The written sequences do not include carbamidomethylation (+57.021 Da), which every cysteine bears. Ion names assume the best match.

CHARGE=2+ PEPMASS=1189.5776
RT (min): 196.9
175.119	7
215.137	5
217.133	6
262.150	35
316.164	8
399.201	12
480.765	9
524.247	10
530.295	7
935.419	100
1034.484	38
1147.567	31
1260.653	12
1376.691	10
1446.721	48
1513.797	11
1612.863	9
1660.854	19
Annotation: y1 +R = 175.119, y2 +S = 262.150, y4 +FD = 524.247, y8 = 935.419, y9 +V = 1034.484, y10 +I = 1147.567, y11 +I = 1260.653, y13 +AD = 1446.721, y15 +TI = 1660.854, internal TI = 215.137, internal APF = 316.164, internal PFATI = 530.295
Sequence: ESDAPFATIADIIVPAQDFDSR, fairly high
Elemental formula: C105H160N26O37; Error: -1.3 ppm; Bonds covered: 9 of 21; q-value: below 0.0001; Organism: Pseudomonas aeruginosa; Observed mass: 2377.141 Da

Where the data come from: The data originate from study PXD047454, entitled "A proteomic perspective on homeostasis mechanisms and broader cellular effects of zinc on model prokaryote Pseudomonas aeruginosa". The sample comes from Pseudomonas aeruginosa PAO1. Experimental condition: material: cells; medium: M9 minimal medium; time: 16 h (mid-log phase). The digesting enzyme was trypsin. Tandem mass spectra were obtained on Q Exactive.